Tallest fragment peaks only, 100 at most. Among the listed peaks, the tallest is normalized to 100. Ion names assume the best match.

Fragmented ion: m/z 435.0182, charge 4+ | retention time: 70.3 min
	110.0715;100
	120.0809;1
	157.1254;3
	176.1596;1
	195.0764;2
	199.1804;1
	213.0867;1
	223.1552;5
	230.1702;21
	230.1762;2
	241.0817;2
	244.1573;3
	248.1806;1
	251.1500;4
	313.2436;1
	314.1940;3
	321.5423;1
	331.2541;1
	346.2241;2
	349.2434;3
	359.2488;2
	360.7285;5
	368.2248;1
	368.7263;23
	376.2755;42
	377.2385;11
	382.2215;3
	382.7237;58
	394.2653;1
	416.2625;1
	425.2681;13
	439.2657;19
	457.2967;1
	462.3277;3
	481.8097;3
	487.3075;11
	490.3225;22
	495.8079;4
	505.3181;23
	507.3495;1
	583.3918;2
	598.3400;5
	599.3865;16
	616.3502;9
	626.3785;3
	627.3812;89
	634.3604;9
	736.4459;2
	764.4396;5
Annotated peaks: {"y1 +K(tmt)": 376.28, "y2 +E": 505.32, "y3 +E": 634.36, "y6 2+ +LII": 487.31, "b1 +(tmt)-F": 377.24, "b2 +L": 490.32, "b3 +H": 627.38, "b3 2+": 314.19, "b4 +H": 764.44, "b4 2+": 382.72, "b5 2+ +L": 439.27, "b6 2+ +I": 495.81, "y1-NH3": 359.25, "y2-H2O 2+": 244.16, "y3-H2O": 616.35, "a1": 349.24, "a2": 462.33, "a3": 599.39, "a4": 736.45, "int. LH-CO": 223.16, "int. LH": 251.15, "Imm-H": 110.07, "Imm-F": 120.08, "intact tag": 230.17}
Proposed peptides: {"(tmt)-FLHHLIIEEK(tmt)": "99%"}
Calculated mass: 1736.0391 Da
Error: +2.7 ppm
Bonds covered: 9 of 9
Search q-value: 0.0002
Stretches of unproven order: none

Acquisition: Organism(s): Homo sapiens. Recorded for this sample: run type: fraction series; material: cells; fraction: 6. The digesting enzyme was trypsin. For these measurements the instrument was Q Exactive HF and fragmentation was done by HCD.